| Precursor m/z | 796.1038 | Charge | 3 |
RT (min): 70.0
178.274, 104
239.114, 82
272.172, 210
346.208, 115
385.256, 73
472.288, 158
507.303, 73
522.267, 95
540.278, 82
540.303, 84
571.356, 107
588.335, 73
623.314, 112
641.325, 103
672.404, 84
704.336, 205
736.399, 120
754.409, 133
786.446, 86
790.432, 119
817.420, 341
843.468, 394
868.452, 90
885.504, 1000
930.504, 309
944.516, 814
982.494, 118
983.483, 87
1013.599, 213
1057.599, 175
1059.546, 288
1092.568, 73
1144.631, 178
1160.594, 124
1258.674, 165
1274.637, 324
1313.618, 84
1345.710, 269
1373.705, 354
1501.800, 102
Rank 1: (ac)-YNRLDIIETNVKPSILEAQK (45%)
Observed mass: 2385.290 Da
Peaks accounted for: 346.208 -> y3+ | 588.335 -> y5+ | 885.504 -> y8+ | 1013.599 -> y9+ | 507.303 -> y9++ | 704.336 -> b5+ | 817.420 -> b6+ | 930.504 -> b7+ | 1059.546 -> b8+ | 1160.594 -> b9+ | 1274.637 -> b10+ | 1373.705 -> b11+ | 1501.800 -> b12+ | 1345.710 -> a11+ | 790.432 -> prec-NH3+++ | 540.303 -> PSILE internal

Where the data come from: The peptides come from proteins digested with trypsin. MS instrument: Orbitrap Fusion Lumos.